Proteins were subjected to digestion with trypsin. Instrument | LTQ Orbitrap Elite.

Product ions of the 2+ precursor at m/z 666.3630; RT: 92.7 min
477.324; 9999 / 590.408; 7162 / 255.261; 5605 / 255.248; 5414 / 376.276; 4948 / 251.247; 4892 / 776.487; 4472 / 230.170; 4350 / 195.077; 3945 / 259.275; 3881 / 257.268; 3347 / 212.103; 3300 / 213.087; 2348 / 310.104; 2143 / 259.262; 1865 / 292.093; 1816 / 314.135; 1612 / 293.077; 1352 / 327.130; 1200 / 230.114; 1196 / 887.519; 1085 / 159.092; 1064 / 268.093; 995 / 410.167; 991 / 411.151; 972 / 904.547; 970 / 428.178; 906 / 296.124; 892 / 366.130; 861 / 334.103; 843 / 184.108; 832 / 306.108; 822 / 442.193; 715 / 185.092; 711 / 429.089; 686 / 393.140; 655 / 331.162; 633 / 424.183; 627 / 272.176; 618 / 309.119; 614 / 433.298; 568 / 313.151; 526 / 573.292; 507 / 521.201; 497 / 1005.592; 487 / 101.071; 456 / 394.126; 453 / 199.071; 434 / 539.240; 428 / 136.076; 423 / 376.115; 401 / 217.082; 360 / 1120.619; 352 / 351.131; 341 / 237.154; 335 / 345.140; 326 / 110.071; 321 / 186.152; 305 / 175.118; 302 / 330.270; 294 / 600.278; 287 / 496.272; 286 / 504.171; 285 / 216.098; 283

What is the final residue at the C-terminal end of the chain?
Lysine, written K.

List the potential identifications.
NPDTQWITK(tmt) (confidence 99%)

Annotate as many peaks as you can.
376.28 (y1); 477.32 (y2); 590.41 (y3); 776.49 (y4); 904.55 (y5); 1005.59 (y6); 1120.62 (y7); 212.10 (b2); 327.13 (b3); 428.18 (b4); 887.52 (y5-NH3); 195.08 (b2-NH3); 309.12 (b3-H2O); 310.10 (b3-NH3); 410.17 (b4-H2O); 411.15 (b4-NH3); 184.11 (a2); 185.09 (int(PD-CO)); 199.07 (int(DT-H2O)); 213.09 (int(PD)); 217.08 (int(DT)); 230.11 (int(TQ)); 296.12 (int(PDT-H2O)); 314.14 (int(PDT)); 345.14 (int(DTQ)); 442.19 (int(PDTQ)); 101.07 (imm. Q); 159.09 (imm. W); 230.17 (intact tag)